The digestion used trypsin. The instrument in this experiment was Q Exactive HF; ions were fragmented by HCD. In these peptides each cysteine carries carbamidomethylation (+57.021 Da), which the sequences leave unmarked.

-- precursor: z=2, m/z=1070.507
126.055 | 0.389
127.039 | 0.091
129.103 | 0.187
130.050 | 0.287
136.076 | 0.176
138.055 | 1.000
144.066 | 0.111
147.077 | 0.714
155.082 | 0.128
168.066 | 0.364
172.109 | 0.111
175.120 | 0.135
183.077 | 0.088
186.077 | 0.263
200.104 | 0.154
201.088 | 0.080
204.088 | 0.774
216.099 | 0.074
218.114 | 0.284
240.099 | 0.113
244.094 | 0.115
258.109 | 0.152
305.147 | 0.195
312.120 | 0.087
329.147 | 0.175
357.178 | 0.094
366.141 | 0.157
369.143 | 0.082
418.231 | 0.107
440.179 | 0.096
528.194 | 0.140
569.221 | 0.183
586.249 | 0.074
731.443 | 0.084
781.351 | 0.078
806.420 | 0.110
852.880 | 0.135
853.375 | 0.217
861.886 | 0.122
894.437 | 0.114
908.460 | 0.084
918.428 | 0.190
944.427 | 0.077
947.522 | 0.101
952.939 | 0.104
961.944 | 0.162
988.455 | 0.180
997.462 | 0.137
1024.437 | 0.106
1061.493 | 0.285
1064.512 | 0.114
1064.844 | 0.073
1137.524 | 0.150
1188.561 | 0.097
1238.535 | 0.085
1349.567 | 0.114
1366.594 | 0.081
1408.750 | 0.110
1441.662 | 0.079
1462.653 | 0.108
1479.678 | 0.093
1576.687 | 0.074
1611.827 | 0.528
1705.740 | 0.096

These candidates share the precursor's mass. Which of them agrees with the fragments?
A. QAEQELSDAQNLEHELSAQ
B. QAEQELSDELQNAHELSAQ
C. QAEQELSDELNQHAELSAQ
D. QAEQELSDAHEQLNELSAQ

Answer: D (QAEQELSDAHEQLNELSAQ). Matched b and y ions stand at 12 for A, 12 for B, 12 for C and 15 for D.

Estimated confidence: firm
Fragment assignments:
  147.08 y1
  218.11 y2
  305.15 y3
  418.23 y4
  1441.66 y13
  200.10 b2
  329.15 b3
  586.25 b5
  1238.54 b11
  1366.59 b12
  1479.68 b13
  861.89 b15++
  918.43 b16++
  961.94 b17++
  997.46 b18++
  130.05 y1-NH3
  201.09 y2-NH3
  183.08 b2-NH3
  312.12 b3-NH3
  440.18 b4-NH3
  569.22 b5-NH3
  1349.57 b12-NH3
  1462.65 b13-NH3
  1576.69 b14-NH3
  1705.74 b15-NH3
  852.88 b15-H2O++
  853.38 b15-NH3++
  952.94 b17-H2O++
  988.46 b18-H2O++
  172.11 a2
  1061.49 parent-H2O++
  216.10 int. NE-CO
  240.10 int. EQ-H2O
  244.09 int. NE
  258.11 int. EQ
  357.18 int. LNE